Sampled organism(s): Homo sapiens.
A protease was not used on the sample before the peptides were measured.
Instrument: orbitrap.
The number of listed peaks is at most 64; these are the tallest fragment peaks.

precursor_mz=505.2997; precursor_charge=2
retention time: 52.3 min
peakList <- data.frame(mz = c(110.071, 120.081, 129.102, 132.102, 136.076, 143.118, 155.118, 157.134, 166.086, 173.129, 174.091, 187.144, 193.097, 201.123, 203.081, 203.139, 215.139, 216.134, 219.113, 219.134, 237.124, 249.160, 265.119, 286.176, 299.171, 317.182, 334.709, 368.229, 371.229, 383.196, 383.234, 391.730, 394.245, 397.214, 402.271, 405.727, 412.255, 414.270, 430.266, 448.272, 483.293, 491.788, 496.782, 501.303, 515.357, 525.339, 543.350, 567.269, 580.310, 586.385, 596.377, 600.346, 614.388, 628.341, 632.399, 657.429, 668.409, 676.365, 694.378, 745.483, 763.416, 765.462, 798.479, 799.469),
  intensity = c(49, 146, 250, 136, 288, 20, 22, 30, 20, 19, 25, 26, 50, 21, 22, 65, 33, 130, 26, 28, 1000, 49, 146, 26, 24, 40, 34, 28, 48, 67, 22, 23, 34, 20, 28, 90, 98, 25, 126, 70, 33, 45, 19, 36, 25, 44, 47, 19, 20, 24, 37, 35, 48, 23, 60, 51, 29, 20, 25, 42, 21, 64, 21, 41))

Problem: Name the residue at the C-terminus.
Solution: The residue is leucine or isoleucine (L/I).

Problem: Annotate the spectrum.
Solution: 132.102 y1 | 203.139 y2 | 632.399 y6 | 745.483 y7 | 265.119 b2 | 694.378 b6 | 614.388 y6-H2O | 676.365 b6-H2O | 237.124 a2 | 173.129 internal IS-CO | 187.144 internal TI-CO | 201.123 internal IS | 215.139 internal TI | 216.134 internal SK | 286.176 internal TIA | 299.171 internal SKT-H2O | 317.182 internal SKT | 414.270 internal KTIA | 430.266 internal ISKT | 136.076 imm(Y)

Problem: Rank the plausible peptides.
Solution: TYISKTIAL
Probability: 95%
Alternative assignments: TYIKLSTAI 5%
More than one peptide fits the precursor and some of the fragments.